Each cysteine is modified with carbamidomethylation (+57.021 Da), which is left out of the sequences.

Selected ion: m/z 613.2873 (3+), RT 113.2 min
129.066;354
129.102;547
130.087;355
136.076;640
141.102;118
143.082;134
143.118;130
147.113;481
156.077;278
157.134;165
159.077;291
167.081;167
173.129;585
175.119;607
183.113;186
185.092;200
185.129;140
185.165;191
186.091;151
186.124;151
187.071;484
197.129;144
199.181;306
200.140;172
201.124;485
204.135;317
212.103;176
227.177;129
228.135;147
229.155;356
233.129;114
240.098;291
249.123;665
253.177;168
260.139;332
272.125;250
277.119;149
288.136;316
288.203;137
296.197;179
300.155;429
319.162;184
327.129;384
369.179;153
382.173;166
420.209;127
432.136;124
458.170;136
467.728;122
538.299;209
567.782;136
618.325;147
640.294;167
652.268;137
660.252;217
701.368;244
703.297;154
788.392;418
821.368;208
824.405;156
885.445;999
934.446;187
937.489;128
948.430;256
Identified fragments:
175.119: y1 +R
288.203: y2 +L
538.299: y4 +SY
701.368: y5 +Y
788.392: y6 +S
885.445: y7 +P
240.098: b2-H2O
327.129: b3-H2O
458.170: b4-H2O
136.076: imm Y
Best match: EQSMFTTQPSYSYLR
Reliability: good
Could also be: n/a
Molecular formula: C81H120N20O27S | Precursor mass error: +2.6 ppm | Intensity explained: 24% | Backbone bonds with an ion: 6 of 14 | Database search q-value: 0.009 | Protein match: Aminopeptidase-like protein AC3.5 (AC3.5, Q17405) | Location: 323-337 | Precursor neutral mass: 1836.840 Da

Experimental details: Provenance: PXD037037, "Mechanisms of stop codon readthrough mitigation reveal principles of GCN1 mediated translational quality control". The study covers Caenorhabditis elegans and Homo sapiens. Enzyme: trypsin. Recorded with HCD fragmentation (instrument: Q Exactive HF).